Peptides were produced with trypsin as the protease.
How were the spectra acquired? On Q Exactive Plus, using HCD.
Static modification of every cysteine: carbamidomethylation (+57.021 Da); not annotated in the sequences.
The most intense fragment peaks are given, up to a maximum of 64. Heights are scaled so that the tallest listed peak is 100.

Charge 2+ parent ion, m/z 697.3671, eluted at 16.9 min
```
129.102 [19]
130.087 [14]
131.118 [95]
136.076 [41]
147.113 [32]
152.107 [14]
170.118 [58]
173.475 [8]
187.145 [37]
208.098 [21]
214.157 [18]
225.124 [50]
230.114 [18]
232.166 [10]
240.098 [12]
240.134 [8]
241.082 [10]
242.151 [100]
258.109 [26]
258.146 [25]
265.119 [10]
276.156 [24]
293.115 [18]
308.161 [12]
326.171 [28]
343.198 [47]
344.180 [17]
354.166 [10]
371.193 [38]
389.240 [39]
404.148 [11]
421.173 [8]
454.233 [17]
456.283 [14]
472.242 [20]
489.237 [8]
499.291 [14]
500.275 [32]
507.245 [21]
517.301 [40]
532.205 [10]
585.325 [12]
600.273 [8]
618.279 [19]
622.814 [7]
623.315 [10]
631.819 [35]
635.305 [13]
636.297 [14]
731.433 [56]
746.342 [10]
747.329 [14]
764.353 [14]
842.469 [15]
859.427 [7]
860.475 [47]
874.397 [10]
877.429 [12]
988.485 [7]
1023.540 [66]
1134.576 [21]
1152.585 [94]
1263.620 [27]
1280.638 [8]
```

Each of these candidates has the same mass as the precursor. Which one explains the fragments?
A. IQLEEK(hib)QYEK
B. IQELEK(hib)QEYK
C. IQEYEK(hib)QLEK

Option C: IQEYEK(hib)QLEK.

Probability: 0.90
Peak assignments:
129.102,y1-H2O
130.087,y1-NH3
136.076,imm(Y)
147.113,y1
214.157,a2
225.124,b2-NH3
230.114,int(QE-CO)
240.098,int(QE-H2O)
242.151,b2
258.109,int(QE)
258.146,y2-H2O
265.119,int(EY-CO)
276.156,y2
293.115,int(EY)
326.171,int(EK(hib)-H2O)
343.198,a3
344.180,int(EK(hib))
354.166,b3-NH3
371.193,b3
389.240,y3
421.173,int(QEY)
454.233,int(EK(hib)Q-H2O)
456.283,int(K(hib)QL)
472.242,int(EK(hib)Q)
489.237,int(YEK(hib)-H2O)
499.291,y4-H2O
500.275,y4-NH3
507.245,int(YEK(hib))
517.301,y4
585.325,int(EK(hib)QL)
631.819,y9-H2O++
635.305,int(YEK(hib)Q)
731.433,y5
842.469,y6-H2O
859.427,b6-H2O
860.475,y6
877.429,b6
1023.540,y7
1134.576,y8-H2O
1152.585,y8
1263.620,y9-NH3
1280.638,y9